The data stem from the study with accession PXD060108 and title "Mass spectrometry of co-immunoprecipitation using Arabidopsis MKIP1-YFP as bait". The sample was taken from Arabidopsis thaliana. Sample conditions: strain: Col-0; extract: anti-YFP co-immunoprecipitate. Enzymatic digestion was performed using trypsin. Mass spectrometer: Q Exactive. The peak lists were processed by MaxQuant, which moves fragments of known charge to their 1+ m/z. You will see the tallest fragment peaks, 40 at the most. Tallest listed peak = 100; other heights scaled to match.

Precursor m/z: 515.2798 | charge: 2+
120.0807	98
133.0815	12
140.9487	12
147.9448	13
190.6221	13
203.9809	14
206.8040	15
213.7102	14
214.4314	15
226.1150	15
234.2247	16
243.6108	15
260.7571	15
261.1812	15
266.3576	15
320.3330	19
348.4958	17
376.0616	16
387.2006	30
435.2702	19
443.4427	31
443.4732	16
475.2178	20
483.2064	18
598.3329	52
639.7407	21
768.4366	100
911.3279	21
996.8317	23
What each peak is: y6 (768.4366); immonium F (120.0807); y4 (598.3329); y3 (435.2702)
Plausible peptides:
- FNGLYFLR - 0.90
Modified residues: none | Molecular formula: C51H72N12O11 | Monoisotopic mass: 1028.5444 Da | Share of listed intensity explained: 38% | Bond coverage: 3 of 7